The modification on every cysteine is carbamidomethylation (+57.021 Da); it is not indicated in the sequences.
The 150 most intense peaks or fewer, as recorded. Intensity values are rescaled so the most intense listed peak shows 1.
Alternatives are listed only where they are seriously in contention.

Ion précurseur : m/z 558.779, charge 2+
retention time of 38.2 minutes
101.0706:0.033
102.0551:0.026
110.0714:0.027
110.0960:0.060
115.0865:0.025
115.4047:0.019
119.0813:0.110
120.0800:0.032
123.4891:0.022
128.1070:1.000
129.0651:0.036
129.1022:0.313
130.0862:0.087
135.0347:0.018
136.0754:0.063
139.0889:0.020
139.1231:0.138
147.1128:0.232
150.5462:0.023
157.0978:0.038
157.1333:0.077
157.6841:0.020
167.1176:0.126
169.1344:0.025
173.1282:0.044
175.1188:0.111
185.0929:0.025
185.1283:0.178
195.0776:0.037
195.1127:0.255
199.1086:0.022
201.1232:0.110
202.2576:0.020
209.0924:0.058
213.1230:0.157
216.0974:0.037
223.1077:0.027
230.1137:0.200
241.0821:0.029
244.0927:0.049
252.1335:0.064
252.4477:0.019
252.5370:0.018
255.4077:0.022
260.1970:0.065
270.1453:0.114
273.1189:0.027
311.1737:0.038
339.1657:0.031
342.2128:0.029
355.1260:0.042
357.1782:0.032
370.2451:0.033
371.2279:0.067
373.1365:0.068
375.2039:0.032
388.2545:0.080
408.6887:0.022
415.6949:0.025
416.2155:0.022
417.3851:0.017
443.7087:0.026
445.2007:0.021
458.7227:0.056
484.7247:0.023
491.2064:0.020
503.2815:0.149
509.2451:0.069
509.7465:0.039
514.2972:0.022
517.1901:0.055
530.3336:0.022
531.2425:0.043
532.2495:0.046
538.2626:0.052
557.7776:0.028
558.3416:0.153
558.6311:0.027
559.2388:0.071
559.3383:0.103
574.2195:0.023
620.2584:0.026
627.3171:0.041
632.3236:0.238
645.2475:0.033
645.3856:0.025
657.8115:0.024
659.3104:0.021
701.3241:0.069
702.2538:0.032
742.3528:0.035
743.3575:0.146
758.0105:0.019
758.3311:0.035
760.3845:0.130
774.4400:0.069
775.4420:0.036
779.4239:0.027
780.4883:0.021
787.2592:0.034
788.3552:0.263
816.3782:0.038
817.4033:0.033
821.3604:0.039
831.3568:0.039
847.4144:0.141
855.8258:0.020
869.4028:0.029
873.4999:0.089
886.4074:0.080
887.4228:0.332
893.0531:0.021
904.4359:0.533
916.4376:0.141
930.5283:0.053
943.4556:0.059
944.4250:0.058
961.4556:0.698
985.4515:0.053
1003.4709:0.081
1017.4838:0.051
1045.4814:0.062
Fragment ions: 147.1128 -> y1 +K | 260.1970 -> y2 +I | 388.2545 -> y3 +Q | 503.2815 -> y4 +D | 632.3236 -> y5 +E | 760.3845 -> y6 +Q | 847.4144 -> y7 +S | 904.4359 -> y8 +G | 961.4556 -> y9 +G | 213.1230 -> b2 +[Acetyl]-LG | 270.1453 -> b3 +G | 357.1782 -> b4 +S | 129.1022 -> y1-H2O | 130.0862 -> y1-NH3 | 370.2451 -> y3-H2O | 371.2279 -> y3-NH3 | 743.3575 -> y6-NH3 | 415.6949 -> y7-NH3^2+ | 943.4556 -> y9-H2O | 944.4250 -> y9-NH3 | 195.1127 -> b2-H2O | 252.1335 -> b3-H2O | 339.1657 -> b4-H2O | 128.1070 -> a1 | 185.1283 -> a2 | 216.0974 -> internal SQ | 244.0927 -> internal DQ | 273.1189 -> internal GSQ | 355.1260 -> internal QED-H2O | 373.1365 -> internal QED | 101.0706 -> immonium Q | 102.0551 -> immonium E
Peptide candidates:
- [Acetyl]-LGGSQEDQIK [very strong, 99%]
Mods: acetylation on the N-terminus | Elemental formula: C46H77N13O19 | Calculated mass: 1115.5459 Da | Share of listed intensity explained: 53% | Backbone bonds with an ion: 9 of 9 | Neutral mass: 1115.543 Da | Stretches of unproven order: none

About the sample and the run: Sample source (organism): Homo sapiens. The proteins were cleaved with trypsin. MS2 fragmentation method: HCD.